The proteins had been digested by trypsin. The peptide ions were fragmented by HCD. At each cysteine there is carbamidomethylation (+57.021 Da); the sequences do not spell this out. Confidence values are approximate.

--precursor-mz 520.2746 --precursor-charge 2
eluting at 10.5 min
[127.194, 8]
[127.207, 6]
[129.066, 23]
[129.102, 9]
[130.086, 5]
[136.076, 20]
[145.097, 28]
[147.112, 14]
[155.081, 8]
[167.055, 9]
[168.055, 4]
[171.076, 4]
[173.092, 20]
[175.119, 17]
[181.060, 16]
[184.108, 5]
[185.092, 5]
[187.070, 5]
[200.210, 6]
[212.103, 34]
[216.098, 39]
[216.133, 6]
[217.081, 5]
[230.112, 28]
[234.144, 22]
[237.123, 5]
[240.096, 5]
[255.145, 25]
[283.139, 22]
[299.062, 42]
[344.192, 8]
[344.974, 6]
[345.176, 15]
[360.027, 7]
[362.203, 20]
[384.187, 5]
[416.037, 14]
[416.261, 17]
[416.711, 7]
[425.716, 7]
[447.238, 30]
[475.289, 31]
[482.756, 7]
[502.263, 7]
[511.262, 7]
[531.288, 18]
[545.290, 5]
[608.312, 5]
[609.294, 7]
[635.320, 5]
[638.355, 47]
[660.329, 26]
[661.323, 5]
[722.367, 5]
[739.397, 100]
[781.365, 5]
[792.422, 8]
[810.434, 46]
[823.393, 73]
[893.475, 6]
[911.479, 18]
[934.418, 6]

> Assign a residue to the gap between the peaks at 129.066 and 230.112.
The gap is 101.046, which matches threonine (T), residue mass 101.048.

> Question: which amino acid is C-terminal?
Lysine, K.

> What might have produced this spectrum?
{"GATATYLQSK": "high"}

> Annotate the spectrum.
* 129.066 = b(2)
* 129.102 = y(1)-H2O
* 130.086 = y(1)-NH3
* 136.076 = imm(Y)
* 145.097 = internal-AT-CO
* 147.112 = y(1)
* 155.081 = internal-AT-H2O
* 173.092 = internal-AT
* 212.103 = b(3)-H2O
* 216.098 = internal-QS
* 216.133 = y(2)-H2O
* 230.112 = b(3)
* 234.144 = y(2)
* 283.139 = b(4)-H2O
* 344.192 = y(3)-H2O
* 345.176 = y(3)-NH3
* 362.203 = y(3)
* 384.187 = b(5)-H2O
* 447.238 = y(8)-H2O²⁺
* 475.289 = y(4)
* 482.756 = y(9)-H2O²⁺
* 511.262 = precursor-H2O²⁺
* 638.355 = y(5)
* 660.329 = b(7)-H2O
* 722.367 = y(6)-NH3
* 739.397 = y(6)
* 792.422 = y(7)-H2O
* 810.434 = y(7)
* 893.475 = y(8)-H2O
* 911.479 = y(8)